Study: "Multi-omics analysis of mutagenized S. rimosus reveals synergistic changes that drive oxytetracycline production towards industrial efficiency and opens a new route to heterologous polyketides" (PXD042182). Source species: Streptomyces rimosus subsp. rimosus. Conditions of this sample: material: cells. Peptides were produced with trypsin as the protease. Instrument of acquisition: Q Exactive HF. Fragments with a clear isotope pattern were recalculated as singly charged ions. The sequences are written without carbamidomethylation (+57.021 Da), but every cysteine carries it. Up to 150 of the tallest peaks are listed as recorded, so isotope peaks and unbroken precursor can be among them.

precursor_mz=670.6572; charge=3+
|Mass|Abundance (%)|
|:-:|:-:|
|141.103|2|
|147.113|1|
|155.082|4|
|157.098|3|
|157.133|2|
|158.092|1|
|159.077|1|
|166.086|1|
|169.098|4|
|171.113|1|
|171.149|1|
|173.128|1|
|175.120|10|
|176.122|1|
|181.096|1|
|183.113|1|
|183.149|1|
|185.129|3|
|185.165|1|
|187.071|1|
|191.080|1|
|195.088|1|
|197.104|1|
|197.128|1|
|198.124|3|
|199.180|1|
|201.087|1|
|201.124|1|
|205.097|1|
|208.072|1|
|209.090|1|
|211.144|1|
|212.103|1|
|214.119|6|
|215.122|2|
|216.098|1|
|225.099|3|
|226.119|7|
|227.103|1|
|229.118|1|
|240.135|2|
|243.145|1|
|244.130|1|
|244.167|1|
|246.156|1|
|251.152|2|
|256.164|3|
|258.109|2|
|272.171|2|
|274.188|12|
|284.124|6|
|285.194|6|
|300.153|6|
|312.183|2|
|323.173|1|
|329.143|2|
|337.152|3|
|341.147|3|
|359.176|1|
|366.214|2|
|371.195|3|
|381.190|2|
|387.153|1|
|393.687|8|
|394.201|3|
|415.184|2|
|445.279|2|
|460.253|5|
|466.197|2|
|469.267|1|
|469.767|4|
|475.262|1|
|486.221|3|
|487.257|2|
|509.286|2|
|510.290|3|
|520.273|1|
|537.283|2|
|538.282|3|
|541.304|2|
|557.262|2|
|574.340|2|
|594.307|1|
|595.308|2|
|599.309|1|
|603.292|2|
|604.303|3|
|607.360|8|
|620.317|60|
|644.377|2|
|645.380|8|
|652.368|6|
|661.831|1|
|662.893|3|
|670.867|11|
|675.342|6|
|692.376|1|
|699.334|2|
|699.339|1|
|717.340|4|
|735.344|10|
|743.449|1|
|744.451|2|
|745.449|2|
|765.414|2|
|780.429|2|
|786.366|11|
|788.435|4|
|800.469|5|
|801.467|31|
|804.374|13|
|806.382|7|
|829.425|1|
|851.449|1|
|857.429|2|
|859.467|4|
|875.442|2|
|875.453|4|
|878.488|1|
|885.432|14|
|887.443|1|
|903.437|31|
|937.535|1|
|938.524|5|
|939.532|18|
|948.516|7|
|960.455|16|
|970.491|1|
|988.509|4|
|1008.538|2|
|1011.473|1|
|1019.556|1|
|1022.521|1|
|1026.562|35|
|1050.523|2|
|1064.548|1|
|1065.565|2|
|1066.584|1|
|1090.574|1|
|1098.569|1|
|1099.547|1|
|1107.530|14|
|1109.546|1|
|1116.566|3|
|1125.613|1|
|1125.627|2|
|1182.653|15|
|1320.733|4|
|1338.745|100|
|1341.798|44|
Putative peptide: LHNHGSASVFGPADPNYAR
Confidence: high
Elemental formula: C88H128N28O27 | Calculated monoisotopic mass: 2008.9504 Da | Matched intensity: 31% | Bond coverage: 11 of 18 | Taxon: Streptomyces rimosus | Residues the ladder does not order: L1-H2, N3-A7, P15-Y17
Assignments: 175.120 [y1], 246.156 [y2], 620.317 [y5], 735.344 [y6], 806.382 [y7], 960.455 [y9], 251.152 [b2], 717.340 [b7], 359.176 [b7 2+], 804.374 [b8], 903.437 [b9], 1050.523 [b10], 1107.530 [b11], 158.092 [y1-NH3], 603.292 [y5-NH3], 699.334 [b7-H2O], 786.366 [b8-H2O], 393.687 [b8-H2O 2+], 885.432 [b9-H2O], 875.453 [a9], 1022.521 [a10], 216.098 [int(GSA)], 226.119 [int(GPA)], 284.124 [int(PAD)], 341.147 [int(GPAD)], 176.122 [y1 13C]